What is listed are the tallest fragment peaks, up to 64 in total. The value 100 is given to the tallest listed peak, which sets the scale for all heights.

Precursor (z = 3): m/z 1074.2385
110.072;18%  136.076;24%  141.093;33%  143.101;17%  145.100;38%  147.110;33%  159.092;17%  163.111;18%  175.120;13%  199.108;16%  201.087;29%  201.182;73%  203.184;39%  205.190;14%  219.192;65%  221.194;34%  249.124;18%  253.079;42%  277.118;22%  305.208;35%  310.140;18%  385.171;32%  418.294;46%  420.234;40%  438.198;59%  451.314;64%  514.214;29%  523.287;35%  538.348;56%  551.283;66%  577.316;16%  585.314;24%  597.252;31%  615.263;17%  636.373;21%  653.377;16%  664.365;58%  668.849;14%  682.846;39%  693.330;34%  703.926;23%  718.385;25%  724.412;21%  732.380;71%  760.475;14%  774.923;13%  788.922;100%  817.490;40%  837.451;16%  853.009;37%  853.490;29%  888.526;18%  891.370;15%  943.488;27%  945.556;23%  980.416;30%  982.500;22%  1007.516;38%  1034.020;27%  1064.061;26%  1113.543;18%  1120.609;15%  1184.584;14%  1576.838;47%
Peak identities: 451.314 y1, 538.348 y2, 653.377 y3, 724.412 y4, 982.500 y6, 1113.543 y7, 1184.584 y8, 418.294 b1, 703.926 b7++, 760.475 b8++, 817.490 b9++, 853.009 b10++, 888.526 b11++, 945.556 b12++
Peptide candidates:
1) [iTRAQ8plex]-LGK[iTRAQ8plex]LEQELNAANM[Oxidation]AMEEADSK[iTRAQ8plex] | high, 98%
Molecular formula: C115[13C]21H230N35[15N]3O46S2
Mass error: +1.7 ppm
Bonds covered: 14 of 20
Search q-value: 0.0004
Order taken from the database: G2-E7

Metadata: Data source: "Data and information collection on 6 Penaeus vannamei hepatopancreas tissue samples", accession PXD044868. Origin (species): Penaeus vannamei. Sample details: material: hepatopancreas; treatment: white spot syndrome virus infection; time: 12 h post infection. The digest was prepared with trypsin. Instrument for these spectra: Q Exactive HF.